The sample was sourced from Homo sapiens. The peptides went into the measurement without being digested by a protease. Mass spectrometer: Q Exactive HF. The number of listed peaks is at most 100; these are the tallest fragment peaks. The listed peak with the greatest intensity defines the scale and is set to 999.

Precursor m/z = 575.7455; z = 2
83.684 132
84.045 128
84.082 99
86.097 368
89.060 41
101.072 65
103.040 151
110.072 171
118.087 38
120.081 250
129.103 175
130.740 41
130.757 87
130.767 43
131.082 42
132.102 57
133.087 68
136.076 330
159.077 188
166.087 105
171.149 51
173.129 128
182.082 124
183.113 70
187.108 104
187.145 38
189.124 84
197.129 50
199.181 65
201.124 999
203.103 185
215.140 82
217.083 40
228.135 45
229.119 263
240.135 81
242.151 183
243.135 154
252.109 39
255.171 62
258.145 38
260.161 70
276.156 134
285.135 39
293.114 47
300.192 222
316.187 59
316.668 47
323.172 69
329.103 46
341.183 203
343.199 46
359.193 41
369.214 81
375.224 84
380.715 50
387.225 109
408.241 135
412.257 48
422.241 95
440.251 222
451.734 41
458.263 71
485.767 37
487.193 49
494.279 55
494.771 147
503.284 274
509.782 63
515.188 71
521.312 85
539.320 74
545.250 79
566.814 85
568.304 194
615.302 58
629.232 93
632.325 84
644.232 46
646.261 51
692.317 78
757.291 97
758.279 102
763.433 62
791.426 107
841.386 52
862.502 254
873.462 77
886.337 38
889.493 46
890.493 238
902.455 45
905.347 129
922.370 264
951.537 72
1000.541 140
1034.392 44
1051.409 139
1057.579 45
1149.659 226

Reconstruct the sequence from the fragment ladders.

In neutral form, the 2+ precursor at m/z 575.7455 has a mass of 1149.476 Da.

For the y series, read from the C-terminus and start from water plus a proton (19.018):
y1 166.087: +147.069 = F
y 545.250: +379.163 = a gap (residues unknown)
y 692.317: +147.067 = F
y 922.370: +230.053 = possibly D + D
y 1051.409: +129.039 = E
Step from the last y ion to MH+: 99.07 = V

What the steps support is VE[230.053]F[379.163]F; they leave the rest open.

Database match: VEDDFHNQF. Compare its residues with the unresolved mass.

DD weighs 230.054, for the gap of 230.053.
HNQ weighs 379.160, for the gap of 379.163.
Its calculated mass is 1149.473 Da, and the precursor gives 1149.476.

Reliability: 0.98
Assignments: {"imm E-H2O": 84.045, "imm Q": 101.072, "imm H": 110.072, "imm F": 120.081, "y1": 166.087, "a2": 201.124, "b2": 229.119, "internal DDFH": 515.188, "y4": 545.250, "y5": 692.317, "y7-NH3": 905.347, "y7": 922.370, "y8-NH3": 1034.392, "y8": 1051.409}